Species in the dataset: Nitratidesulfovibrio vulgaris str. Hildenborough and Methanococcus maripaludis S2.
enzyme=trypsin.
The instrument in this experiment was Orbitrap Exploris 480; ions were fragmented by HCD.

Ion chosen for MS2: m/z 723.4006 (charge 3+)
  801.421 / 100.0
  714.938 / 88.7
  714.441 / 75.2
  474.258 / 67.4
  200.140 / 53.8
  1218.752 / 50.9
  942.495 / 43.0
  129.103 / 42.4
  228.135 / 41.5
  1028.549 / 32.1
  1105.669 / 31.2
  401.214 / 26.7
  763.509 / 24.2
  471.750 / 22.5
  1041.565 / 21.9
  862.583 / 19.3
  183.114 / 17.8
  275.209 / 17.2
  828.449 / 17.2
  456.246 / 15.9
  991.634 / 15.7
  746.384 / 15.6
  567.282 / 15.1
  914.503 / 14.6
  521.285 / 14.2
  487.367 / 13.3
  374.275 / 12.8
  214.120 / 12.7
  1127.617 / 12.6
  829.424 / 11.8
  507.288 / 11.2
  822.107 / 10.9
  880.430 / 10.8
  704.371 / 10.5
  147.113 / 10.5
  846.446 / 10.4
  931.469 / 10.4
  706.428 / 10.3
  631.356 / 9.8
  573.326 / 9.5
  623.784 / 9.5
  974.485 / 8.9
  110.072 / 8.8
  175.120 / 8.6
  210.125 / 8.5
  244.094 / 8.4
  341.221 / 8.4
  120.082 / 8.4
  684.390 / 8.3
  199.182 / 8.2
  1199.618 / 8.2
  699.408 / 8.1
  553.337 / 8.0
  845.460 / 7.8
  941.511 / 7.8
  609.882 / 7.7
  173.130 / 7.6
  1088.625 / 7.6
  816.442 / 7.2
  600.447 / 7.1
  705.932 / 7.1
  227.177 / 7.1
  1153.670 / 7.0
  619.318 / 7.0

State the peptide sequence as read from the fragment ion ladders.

Since the precursor at m/z 723.4006 has charge 3+, its neutral mass is 2167.180 Da.

y series (read from the C-terminus; start 19.018, water plus a proton):
y1 147.113: +128.095 = K
y? 474.258: +327.145 = an unassigned stretch
y? 573.326: +99.068 = V
y? 704.371: +131.045 = M
y? 801.421: +97.050 = P
y? 914.503: +113.082 = L/I
y? 1028.549: +114.046 = N
y? 1127.617: +99.068 = V
Delta mass, final y ion to intact peptide (MH+): 1040.57 = an unassigned stretch

b series, read from the N-terminus, starting from a proton (1.007):
b2 227.177: +226.170 = a mass that would fit L/I + L/I
b? 699.408: +472.231 = an unassigned stretch
b? 828.449: +129.041 = E
b? 942.495: +114.046 = N
b? 1041.565: +99.070 = V

Combined: <gap 226.170><gap 472.231>ENVVNLPMV<gap 327.145>K. These steps give only the mass of each gap. Each L may be isoleucine.

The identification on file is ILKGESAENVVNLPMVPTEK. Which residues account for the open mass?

IL weighs 226.168, for the gap of 226.170.
KGESA weighs 472.228, for the gap of 472.231.
PTE weighs 327.143, for the gap of 327.145.
Calculated mass 2167.156 Da; observed 2167.180 Da.

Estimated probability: 99%
Fragment annotation: 129.103 (y1-H2O); 147.113 (y1); 199.182 (a2); 227.177 (b2); 401.214 (y7 2+); 456.246 (y4-H2O); 471.750 (b9 2+); 474.258 (y4); 521.285 (b10 2+); 573.326 (y5); 684.390 (b13 2+); 699.408 (b7); 704.371 (y6); 801.421 (y7); 828.449 (b8); 914.503 (y8); 942.495 (b9); 1028.549 (y9); 1041.565 (b10); 1127.617 (y10)
Probably mixed in: QVLNEVYIIVKK/2 at m/z 723.44, with 228.135 (b2); 275.209 (y2); 341.221 (b3); 374.275 (y3); 600.447 (y5); 763.509 (y6); 862.583 (y7); 1105.669 (y9); 1218.752 (y10)